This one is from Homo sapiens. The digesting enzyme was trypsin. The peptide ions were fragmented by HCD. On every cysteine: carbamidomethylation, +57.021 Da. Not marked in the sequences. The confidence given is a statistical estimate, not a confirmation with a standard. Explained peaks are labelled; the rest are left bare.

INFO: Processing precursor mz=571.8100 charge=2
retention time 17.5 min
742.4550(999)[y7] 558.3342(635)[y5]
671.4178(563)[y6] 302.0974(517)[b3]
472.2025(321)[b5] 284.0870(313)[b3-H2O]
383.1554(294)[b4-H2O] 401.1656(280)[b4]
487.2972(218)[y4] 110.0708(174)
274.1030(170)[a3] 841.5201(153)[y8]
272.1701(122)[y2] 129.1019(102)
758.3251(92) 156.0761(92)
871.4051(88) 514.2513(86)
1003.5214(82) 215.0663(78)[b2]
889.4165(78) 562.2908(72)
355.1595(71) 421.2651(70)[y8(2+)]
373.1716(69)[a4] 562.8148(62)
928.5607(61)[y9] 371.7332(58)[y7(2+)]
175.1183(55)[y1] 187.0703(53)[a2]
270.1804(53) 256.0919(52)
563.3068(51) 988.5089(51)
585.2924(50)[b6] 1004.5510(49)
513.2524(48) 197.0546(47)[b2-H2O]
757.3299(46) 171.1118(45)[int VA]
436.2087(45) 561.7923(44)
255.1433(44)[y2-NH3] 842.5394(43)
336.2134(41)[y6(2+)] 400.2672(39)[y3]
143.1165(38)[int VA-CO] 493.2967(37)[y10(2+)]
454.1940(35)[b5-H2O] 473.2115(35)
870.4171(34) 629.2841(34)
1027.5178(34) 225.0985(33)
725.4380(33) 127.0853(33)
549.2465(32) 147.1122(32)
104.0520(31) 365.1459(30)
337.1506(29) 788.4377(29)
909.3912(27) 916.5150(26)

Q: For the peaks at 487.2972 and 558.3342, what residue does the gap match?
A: The step is 71.0370; alanine (A) has residue mass 71.0371 and matches it.

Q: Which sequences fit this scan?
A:
* [Acetyl]-DGSVAIASKPR, very strong

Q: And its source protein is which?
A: Succinyl-CoA:3-ketoacid coenzyme A transferase 1, mitochondrial (OXCT1, P55809), residues 177 to 187.

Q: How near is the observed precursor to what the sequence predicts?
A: Calculated m/z 571.8118 implies an error of -3.2 ppm.

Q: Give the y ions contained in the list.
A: y1, y2, y3, y4, y5, y6, y7, y8, y9 and y10.